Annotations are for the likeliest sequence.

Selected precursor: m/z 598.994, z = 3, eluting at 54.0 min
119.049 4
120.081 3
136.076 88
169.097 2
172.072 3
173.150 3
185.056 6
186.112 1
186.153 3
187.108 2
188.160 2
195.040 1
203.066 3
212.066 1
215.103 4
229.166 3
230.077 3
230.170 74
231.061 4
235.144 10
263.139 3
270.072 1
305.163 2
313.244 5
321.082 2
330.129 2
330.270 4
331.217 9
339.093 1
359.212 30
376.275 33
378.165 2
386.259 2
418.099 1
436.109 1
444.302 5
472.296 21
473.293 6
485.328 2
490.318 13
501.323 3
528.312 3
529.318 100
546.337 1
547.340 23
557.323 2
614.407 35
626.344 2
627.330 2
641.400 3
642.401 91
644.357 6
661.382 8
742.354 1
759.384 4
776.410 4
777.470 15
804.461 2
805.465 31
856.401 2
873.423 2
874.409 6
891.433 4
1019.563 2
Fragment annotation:
| m/z | ion |
|---|---|
| 376.275 | y1 |
| 490.318 | y2 |
| 547.340 | y3 |
| 661.382 | y4 |
| 776.410 | y5 |
| 891.433 | y6 |
| 359.212 | b1 |
| 472.296 | b2 |
| 529.318 | b3 |
| 642.401 | b4 |
| 805.465 | b5 |
| 1019.563 | b7 |
| 473.293 | y2-NH3 |
| 644.357 | y4-NH3 |
| 759.384 | y5-NH3 |
| 873.423 | y6-H2O |
| 874.409 | y6-NH3 |
| 331.217 | a1 |
| 444.302 | a2 |
| 501.323 | a3 |
| 614.407 | a4 |
| 777.470 | a5 |
| 172.072 | int NG |
| 187.108 | int VD-CO |
| 203.066 | int DD-CO |
| 215.103 | int VD |
| 230.077 | int DN |
| 231.061 | int DD |
| 235.144 | int YV-CO |
| 263.139 | int YV |
| 330.129 | int VDD |
| 378.165 | int YVD |
| 136.076 | Y immonium |
| 230.170 | whole tag |
Call: [+229.1629]-ELGLYVDDNGNK[+229.1629]
Assignment confidence: 99%
PTMs: a TMT 6/10/11-plex tag on the N-terminus and a TMT 6/10/11-plex tag on K12; Calculated mass: 1793.9565 Da; Matched intensity: 90%; Cleavages seen: 11 of 11; Protein: Uncharacterized protein (KIW84_013360, A0A9D5BK51); Residues: 176-187; Measured neutral mass: 1793.960 Da; Residues whose order the peaks leave open: none

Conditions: Sample: Lathyrus oleraceus subsp. oleraceus. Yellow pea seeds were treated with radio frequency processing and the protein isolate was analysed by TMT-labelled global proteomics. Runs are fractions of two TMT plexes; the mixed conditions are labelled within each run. Digested with trypsin. Note that the data were acquired on Q Exactive with HCD fragmentation.